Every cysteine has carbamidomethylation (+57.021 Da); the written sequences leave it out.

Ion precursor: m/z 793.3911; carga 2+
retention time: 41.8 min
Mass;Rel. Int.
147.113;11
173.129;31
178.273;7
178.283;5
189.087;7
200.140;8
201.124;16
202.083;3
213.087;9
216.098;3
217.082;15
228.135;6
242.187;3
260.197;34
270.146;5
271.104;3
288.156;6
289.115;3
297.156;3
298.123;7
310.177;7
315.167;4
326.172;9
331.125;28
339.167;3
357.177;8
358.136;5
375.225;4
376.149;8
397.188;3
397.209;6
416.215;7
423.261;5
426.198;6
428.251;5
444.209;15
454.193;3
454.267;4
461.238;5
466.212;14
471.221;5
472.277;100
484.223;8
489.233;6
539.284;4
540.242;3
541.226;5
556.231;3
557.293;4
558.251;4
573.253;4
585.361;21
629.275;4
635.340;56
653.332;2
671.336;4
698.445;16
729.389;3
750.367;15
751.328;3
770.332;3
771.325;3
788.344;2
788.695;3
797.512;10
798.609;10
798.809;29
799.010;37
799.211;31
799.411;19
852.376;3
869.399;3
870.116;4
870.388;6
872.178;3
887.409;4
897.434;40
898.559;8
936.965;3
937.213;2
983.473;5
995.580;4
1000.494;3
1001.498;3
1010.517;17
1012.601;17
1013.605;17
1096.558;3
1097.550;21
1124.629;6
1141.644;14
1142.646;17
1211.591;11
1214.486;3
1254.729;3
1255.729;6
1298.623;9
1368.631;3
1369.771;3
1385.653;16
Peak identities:
ion	m/z
y1 +K	147.113
y2 +I	260.197
y3 +Y	423.261
y5 +PD	635.340
y6 +D	750.367
y7 +F	897.434
y8 +I	1010.517
y9 +S	1097.550
y10 +N	1211.591
y11 +S	1298.623
y12 +S	1385.653
b2 +SL	201.124
b3 +S	288.156
b5 +SN	489.233
y2-H2O	242.187
y12-NH3	1368.631
b3-H2O	270.146
b4-H2O	357.177
b5-H2O	471.221
b6-H2O	558.251
b7-H2O	671.336
a2	173.129
a5	461.238
internal SSN-H2O	271.104
internal SSN	289.115
internal NSI-H2O	297.156
internal NSI	315.167
internal PDY	376.149
Likeliest peptide: SLSSNSIFDPDYIK
Probability correct: 99%
Chemical formula: C71H108N16O25 | Precursor mass error: +0.3 ppm | Intensity explained: 35% | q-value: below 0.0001 | Protein match: Rho GTPase-activating protein 29 (ARHGAP29, Q52LW3) | Location: 33-46 | Measured neutral mass: 1584.768 Da | Residues the ladder does not order: S1-L2, P10-D11
Probable co-eluting peptide: SENLENTVIIPDIK [z=2] - b2 217.082, b3 331.125, y3 375.225, b4 444.209, y4 472.277, b5 573.253, y5 585.361, y6 698.445, b7 788.344, y7 797.512, b8 887.409, y8 898.559, b9 1000.494, y9 1012.601, y10 1141.644, y11 1254.729

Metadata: The study's record names Homo sapiens and Mus musculus. Recorded for this sample: genotype: JMJD5 wild type. For digestion, trypsin was used. The instrument was Orbitrap Fusion Lumos, and the fragmentation method was HCD.